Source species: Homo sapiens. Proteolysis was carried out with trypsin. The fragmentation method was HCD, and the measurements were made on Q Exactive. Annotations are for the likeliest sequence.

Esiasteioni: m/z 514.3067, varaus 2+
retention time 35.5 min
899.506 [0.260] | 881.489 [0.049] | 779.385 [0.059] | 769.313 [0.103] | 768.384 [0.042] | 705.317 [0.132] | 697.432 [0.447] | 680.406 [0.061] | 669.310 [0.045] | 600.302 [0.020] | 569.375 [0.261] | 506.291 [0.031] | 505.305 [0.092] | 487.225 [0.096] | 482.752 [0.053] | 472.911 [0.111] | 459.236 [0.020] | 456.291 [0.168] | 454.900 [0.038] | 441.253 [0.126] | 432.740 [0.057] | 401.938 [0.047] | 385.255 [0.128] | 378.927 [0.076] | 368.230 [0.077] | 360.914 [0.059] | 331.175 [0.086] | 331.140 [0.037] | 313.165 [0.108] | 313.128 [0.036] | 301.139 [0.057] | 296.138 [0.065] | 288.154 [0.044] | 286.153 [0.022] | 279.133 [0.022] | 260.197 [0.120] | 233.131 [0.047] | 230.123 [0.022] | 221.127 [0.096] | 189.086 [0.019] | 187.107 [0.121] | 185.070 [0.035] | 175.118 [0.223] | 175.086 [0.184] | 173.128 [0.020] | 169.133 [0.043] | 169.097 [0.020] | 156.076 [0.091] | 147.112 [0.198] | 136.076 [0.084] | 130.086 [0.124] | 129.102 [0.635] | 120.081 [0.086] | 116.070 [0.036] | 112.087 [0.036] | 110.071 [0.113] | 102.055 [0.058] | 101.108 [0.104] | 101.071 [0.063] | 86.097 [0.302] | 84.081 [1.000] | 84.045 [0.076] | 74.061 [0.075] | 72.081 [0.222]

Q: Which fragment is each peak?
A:
* 175.118 = y1+ +R
* 385.255 = y3+ +PL
* 456.291 = y4+ +A
* 569.375 = y5+ +L
* 697.432 = y6+ +Q
* 899.506 = y7+ +W(ox)
* 331.175 = b2+ +KW(ox)
* 459.236 = b3+ +Q
* 368.230 = y3-NH3+
* 680.406 = y6-NH3+
* 313.165 = b2-H2O+
* 101.108 = a1+
* 84.045 = imm. Q-NH3
* 84.081 = imm. K-NH3
* 86.097 = imm. L/I
* 101.071 = imm. Q
* 112.087 = imm. R-NH3

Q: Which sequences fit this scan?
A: KW(ox)QLAPLR
Probability: 0.90

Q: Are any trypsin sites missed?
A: 1 (after K1).

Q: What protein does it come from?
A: PHD finger protein 3 (PHF3, Q92576), residues 850 to 857.

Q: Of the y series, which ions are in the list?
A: y1, y3, y4, y5, y6 and y7.